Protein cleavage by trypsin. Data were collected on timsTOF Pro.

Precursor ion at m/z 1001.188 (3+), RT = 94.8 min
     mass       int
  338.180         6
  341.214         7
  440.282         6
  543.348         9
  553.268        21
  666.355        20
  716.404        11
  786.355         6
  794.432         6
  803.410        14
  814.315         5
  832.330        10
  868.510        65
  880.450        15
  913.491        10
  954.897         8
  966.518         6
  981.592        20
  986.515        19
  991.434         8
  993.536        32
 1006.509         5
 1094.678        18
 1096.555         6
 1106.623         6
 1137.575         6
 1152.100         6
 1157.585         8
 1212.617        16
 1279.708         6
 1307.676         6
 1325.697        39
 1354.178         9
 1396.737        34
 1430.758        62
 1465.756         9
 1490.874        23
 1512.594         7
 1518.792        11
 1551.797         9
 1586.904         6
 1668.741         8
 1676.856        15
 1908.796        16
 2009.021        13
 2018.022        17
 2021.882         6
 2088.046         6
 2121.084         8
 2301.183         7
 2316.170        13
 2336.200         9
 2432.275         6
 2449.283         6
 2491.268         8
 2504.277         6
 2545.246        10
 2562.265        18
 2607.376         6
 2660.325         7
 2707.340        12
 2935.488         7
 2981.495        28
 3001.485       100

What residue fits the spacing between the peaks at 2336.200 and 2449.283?
The gap comes to 113.083. The residue that fits is leucine or isoleucine (L/I), residue mass 113.084.

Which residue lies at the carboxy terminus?
Residue: arginine (R).

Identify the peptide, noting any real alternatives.
VVAAVGDSLTAGNGIASSPNNILDVLSQYR
Confidence: 0.99

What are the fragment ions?
m/z 338.180: y2
m/z 341.214: b4
m/z 440.282: b5
m/z 553.268: y4
m/z 666.355: y5
m/z 794.432: b9-H2O
m/z 803.410: y14(2+)
m/z 880.450: y7
m/z 913.491: b10
m/z 966.518: b11-H2O
m/z 993.536: y8
m/z 1106.623: y9
m/z 1137.575: b13-H2O
m/z 1152.100: y22(2+)
m/z 1212.617: b14
m/z 1325.697: b15
m/z 1396.737: b16
m/z 1465.756: b17-H2O
m/z 1518.792: y13
m/z 1676.856: y15
m/z 2009.021: b22
m/z 2018.022: y19
m/z 2336.200: b25
m/z 2432.275: b26-NH3
m/z 2449.283: b26
m/z 2545.246: y25-NH3
m/z 2562.265: y25
Likely interfering peptide: FFTDGEELTM[+15.9949]DLRPPPPGPLSEILWK (3+), giving y14 1586.904, b14 1668.741, y22 2491.268, y24 2707.340